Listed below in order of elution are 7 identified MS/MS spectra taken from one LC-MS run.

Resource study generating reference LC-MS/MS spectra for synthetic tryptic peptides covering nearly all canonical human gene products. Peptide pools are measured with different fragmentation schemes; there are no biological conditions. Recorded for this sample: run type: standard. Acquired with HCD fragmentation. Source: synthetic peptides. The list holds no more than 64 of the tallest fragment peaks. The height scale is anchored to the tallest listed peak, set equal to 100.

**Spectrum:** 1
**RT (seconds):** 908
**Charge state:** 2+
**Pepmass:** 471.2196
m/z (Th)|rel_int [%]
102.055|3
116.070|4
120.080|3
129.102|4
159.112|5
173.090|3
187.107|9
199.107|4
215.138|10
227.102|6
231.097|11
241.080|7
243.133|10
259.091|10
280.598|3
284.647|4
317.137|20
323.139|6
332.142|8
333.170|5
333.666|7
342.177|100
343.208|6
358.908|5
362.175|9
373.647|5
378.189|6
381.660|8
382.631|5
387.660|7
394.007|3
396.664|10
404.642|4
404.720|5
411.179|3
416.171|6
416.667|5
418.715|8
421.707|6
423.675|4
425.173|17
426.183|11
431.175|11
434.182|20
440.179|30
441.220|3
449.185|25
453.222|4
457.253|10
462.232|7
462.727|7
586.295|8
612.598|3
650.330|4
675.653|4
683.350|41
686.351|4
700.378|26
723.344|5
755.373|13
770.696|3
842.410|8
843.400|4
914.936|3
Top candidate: EEPENARP (confidence 0.99)
Fragment ions: a1 (102.06); y1 (116.07); a2 (231.10); b2-H2O (241.08); b2 (259.09); y5-H2O++ (284.65); y6-H2O++ (333.17); y6-NH3++ (333.67); y6++ (342.18); y3 (343.21); y4 (457.25); y5 (586.30); y6 (683.35)

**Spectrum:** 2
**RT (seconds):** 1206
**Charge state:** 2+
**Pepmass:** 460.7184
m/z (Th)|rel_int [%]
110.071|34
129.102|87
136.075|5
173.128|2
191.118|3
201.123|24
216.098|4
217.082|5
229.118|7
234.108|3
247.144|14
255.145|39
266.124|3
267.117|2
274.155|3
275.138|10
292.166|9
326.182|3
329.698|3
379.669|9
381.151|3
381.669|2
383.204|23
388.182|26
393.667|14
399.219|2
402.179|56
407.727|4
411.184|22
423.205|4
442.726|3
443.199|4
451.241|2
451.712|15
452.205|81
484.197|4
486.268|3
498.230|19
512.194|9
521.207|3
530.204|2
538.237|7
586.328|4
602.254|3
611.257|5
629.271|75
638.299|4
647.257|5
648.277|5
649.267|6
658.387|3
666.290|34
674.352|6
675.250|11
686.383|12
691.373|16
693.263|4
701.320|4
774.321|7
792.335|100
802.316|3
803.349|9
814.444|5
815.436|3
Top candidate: KYMDGAHV (confidence 0.99)
Fragment ions: Imm-H (110.07); Imm-Y (136.08); y2 (255.15); internal-GAH (266.12); b2-H2O (274.16); b2-NH3 (275.14); b2 (292.17); y3 (326.18); internal-DGAH (381.15); y4 (383.20); b7-NH3++ (393.67); b7++ (402.18); b3 (423.21); prec-H2O++ (451.71); prec-NH3++ (452.21); y5 (498.23); b4-NH3 (521.21); b4 (538.24); y6-H2O (611.26); y6 (629.27); a6 (638.30); b6-H2O (648.28); b6-NH3 (649.27); b6 (666.29); y7-H2O (774.32); y7 (792.34); b7 (803.35)

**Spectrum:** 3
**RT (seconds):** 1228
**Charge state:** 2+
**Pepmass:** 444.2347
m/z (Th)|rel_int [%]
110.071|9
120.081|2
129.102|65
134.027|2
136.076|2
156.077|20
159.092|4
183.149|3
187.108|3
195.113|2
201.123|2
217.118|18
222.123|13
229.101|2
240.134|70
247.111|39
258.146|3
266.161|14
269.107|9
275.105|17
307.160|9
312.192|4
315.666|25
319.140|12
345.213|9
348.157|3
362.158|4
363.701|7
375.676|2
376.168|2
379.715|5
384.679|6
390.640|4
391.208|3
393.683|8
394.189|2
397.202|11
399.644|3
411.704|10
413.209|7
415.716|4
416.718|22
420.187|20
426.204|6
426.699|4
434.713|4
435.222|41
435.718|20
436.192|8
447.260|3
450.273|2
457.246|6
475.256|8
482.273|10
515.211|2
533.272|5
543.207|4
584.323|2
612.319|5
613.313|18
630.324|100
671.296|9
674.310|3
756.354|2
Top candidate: EKPITYH (confidence 0.99)
Fragment ions: Imm-H (110.07); Imm-Y (136.08); y1 (156.08); b2-H2O (240.13); b2 (258.15); internal-PIT (312.19); y5++ (315.67); y2 (319.14); y6++ (379.72); y3 (420.19); prec-NH3++ (435.72); b4-H2O (450.27); internal-PITY (475.26); y4 (533.27); y5-H2O (612.32); y5 (630.32)

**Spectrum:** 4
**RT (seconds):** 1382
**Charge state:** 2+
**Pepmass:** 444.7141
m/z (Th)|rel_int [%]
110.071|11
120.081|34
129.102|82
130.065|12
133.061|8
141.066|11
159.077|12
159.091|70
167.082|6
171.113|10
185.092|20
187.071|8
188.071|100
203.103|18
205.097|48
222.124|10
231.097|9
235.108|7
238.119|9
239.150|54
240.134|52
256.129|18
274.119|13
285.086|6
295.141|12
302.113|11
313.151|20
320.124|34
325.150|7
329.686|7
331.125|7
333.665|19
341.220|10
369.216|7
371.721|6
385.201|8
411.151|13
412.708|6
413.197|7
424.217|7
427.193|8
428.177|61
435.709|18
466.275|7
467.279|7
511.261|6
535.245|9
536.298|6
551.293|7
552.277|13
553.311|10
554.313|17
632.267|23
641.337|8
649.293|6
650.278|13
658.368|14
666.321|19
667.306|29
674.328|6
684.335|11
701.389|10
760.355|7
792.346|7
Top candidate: QKPSQDW (confidence 0.99)
Fragment ions: Imm-W (159.09); y1 (205.10); b2-H2O (239.15); b2-NH3 (240.13); internal-PSQ-H2O (295.14); y2-H2O (302.11); internal-PSQ (313.15); y2 (320.12); internal-SQD (331.13); b6-H2O++ (333.67); b4-NH3 (424.22); internal-PSQD (428.18); prec-H2O++ (435.71); b5-H2O (551.29); b5-NH3 (552.28); y5 (632.27); b6-H2O (666.32); b6-NH3 (667.31); b6 (684.34)

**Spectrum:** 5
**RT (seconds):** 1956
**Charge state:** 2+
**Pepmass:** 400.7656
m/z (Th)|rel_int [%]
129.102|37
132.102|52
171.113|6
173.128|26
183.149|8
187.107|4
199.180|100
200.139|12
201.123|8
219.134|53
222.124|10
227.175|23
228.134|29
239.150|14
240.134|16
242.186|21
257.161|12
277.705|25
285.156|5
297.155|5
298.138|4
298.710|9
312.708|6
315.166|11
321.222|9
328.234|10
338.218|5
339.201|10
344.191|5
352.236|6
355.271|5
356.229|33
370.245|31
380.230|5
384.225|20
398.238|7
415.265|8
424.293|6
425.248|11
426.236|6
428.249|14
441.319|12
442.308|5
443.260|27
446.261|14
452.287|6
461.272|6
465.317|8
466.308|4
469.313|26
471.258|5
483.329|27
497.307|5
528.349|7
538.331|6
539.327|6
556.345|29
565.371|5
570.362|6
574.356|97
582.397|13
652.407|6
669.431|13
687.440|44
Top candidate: ILKQVSI (confidence 0.99)
Fragment ions: y1 (132.10); internal-VS (187.11); a2 (199.18); internal-QV-CO (200.14); y2-H2O (201.12); y2 (219.13); b2 (227.18); internal-QV (228.13); internal-LK (242.19); internal-KQ (257.16); internal-QVS-H2O (297.16); internal-QVS (315.17); b3 (355.27); internal-KQV (356.23); internal-LKQ (370.25); y4-H2O (428.25); internal-KQVS (443.26); y4 (446.26); b4-H2O (465.32); internal-LKQV (469.31); b4 (483.33); y5-H2O (556.35); b5-NH3 (565.37); y5 (574.36); b5 (582.40); b6-NH3 (652.41); b6 (669.43); y6 (687.44)

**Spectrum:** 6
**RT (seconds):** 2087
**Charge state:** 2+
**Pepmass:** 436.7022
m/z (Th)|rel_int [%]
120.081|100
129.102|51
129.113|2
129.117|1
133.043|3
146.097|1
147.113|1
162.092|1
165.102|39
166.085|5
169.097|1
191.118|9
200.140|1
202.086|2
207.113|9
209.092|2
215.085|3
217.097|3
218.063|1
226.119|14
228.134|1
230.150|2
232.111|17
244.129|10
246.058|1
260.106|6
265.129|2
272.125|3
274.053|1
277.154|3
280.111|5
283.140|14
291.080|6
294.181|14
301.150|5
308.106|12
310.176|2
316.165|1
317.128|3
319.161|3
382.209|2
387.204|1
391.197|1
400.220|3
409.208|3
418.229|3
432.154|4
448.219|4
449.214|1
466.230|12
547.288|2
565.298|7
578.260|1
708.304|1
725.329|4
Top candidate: FC[Carbamidomethyl]VGDKF (confidence 0.99)
Fragment ions: Imm-F (120.08); Imm-C(cam) (133.04); y1 (166.09); internal-C[Carbamidomethyl]V-CO (232.11); internal-DK (244.13); internal-C[Carbamidomethyl]V (260.11); internal-VGD (272.13); y2-NH3 (277.15); a2 (280.11); y2 (294.18); internal-GDK (301.15); b2 (308.11); internal-C[Carbamidomethyl]VG (317.13); y3-H2O (391.20); internal-VGDK (400.22); y3 (409.21); internal-C[Carbamidomethyl]VGD (432.15); y4-H2O (448.22); y4 (466.23); y5-H2O (547.29); y5 (565.30); y6-NH3 (708.30); y6 (725.33)

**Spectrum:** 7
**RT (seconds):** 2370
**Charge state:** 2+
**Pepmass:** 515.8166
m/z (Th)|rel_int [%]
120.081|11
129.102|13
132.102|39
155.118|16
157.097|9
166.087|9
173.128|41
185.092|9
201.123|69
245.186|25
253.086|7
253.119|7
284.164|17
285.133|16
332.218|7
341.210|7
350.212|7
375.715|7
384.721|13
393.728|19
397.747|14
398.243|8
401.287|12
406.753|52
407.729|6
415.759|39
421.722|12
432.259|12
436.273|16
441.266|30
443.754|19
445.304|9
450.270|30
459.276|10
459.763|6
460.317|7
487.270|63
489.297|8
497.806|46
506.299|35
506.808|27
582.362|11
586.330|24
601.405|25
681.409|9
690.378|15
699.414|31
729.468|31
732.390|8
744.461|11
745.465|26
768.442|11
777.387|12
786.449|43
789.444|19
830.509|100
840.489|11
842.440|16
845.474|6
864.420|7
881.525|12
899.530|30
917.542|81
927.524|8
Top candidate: LSTQRISLL (confidence 0.99)
Fragment ions: y1 (132.10); a2 (173.13); b2 (201.12); y2 (245.19); b3-H2O (284.16); y3 (332.22); b6-H2O++ (341.21); b6++ (350.21); b7-H2O++ (384.72); b7++ (393.73); y7-H2O++ (406.75); y7++ (415.76); b8-H2O++ (441.27); y4 (445.30); b8++ (450.27); y8++ (459.28); prec-H2O++ (506.81); b5 (586.33); y5 (601.41); b6-H2O (681.41); b6 (699.41); y6 (729.47); b7-H2O (768.44); b7 (786.45); y7 (830.51); b8-H2O (881.53); b8 (899.53); y8 (917.54)